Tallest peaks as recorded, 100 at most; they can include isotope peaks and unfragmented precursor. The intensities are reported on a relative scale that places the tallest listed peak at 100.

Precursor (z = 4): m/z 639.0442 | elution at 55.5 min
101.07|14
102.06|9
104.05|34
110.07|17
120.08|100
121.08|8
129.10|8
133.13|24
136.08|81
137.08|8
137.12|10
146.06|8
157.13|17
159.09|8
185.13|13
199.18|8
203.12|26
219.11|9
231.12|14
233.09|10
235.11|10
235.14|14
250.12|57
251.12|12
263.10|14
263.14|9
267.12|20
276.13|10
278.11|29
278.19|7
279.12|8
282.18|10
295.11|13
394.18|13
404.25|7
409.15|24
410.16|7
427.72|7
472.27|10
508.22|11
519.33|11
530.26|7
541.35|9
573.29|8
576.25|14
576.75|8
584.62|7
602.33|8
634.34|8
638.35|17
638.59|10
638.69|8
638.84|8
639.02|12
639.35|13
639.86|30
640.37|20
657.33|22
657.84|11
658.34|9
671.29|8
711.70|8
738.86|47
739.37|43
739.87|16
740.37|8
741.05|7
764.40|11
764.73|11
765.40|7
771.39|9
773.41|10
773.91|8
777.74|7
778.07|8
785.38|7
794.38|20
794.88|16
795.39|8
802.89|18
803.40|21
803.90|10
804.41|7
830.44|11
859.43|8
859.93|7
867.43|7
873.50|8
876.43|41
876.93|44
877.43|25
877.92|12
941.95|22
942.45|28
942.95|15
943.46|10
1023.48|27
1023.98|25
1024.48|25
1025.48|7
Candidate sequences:
* NYMVYMFQYDSTHGKFHGTVK (90%)
Mods: none
Molecular formula: C117H165N29O32S2
Calculated monoisotopic mass: 2552.1617 Da
Mass error: -5.5 ppm
Explained intensity: 67%
Bond coverage: 10 of 20
Species: Homo sapiens
Residues the ladder does not order: N1-Y2, D10-H13, G14-H17, G18-K21
Ions assigned:
404.25: y4
873.50: y8
657.33: y12 2+
738.86: y13 2+
802.89: y14 2+
876.43: y15 2+
584.62: y15 3+
941.95: y16 2+
1023.48: y17 2+
278.11: b2
409.15: b3
508.22: b4
671.29: b5
129.10: y1-H2O
794.38: y14-NH3 2+
867.43: y15-H2O 2+
250.12: a2
203.12: internal MV-CO
231.12: internal MV
235.14: internal VY-CO
251.12: internal MF-CO
263.14: internal VY
267.12: internal YM-CO
276.13: internal FQ
279.12: internal MF
295.11: internal YM
394.18: internal YMV
101.07: Imm-Q
104.05: Imm-M
110.07: Imm-H
120.08: Imm-F
136.08: Imm-Y
121.08: Imm-F isotope
137.08: Imm-Y isotope
410.16: b3 isotope
657.84: y12 2+ isotope
658.34: y12 2+ 2nd isotope
739.37: y13 2+ isotope
739.87: y13 2+ 2nd isotope
740.37: y13 2+ 3rd isotope
794.88: y14-NH3 2+ isotope
803.40: y14 2+ isotope
803.90: y14 2+ 2nd isotope
876.93: y15 2+ isotope
877.43: y15 2+ 2nd isotope
942.45: y16 2+ isotope
942.95: y16 2+ 2nd isotope
1023.98: y17 2+ isotope
1024.48: y17 2+ 2nd isotope

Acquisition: The analysed material came from Homo sapiens. Sample details: strain: Jurkat; extract: K-GG peptide immunoprecipitation; method: SILAC triple labelling (light/medium/heavy), basic reversed-phase fractionation; fraction: basic reversed-phase fraction 6. How were the ions fragmented? By HCD.